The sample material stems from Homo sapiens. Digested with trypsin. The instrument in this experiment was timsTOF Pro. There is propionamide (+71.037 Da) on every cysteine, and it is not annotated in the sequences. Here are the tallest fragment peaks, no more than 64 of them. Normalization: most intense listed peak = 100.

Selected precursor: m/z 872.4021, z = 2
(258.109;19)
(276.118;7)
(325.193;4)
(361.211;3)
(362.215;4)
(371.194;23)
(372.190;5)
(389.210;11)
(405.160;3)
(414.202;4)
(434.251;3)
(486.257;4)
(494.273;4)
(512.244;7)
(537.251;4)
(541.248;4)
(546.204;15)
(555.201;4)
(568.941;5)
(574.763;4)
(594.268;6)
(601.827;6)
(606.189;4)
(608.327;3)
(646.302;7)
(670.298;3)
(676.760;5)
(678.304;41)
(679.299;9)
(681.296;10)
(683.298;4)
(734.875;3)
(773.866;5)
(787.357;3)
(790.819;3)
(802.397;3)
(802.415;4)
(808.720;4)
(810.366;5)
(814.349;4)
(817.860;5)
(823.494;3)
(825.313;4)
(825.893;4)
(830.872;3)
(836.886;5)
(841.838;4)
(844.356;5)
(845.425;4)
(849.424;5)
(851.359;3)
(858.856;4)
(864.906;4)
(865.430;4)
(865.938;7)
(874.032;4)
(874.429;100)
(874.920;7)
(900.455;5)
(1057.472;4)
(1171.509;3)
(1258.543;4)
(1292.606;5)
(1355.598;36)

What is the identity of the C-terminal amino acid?
R = arginine.

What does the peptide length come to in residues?
Number of residues: 17.

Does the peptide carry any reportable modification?
Yes. Modification list: oxidation on M15.

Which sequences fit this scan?
SSTIPSNNVYSGGSM[+15.9949]AR, secure, 99%

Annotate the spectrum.
258.109	b3-18
276.118	b3
361.211	a4
371.194	b4-18
389.210	b4
486.257	b5
512.244	int PSNNV
537.251	y5
594.268	y6
646.302	y13-64^2+
670.298	b7-17
678.304	y13^2+
681.296	y7
844.356	y8
900.455	b9
1057.472	y10
1171.509	y11
1258.543	y12
1355.598	y13

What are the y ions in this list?
y5, y6, y7, y8, y10, y11, y12 and y13.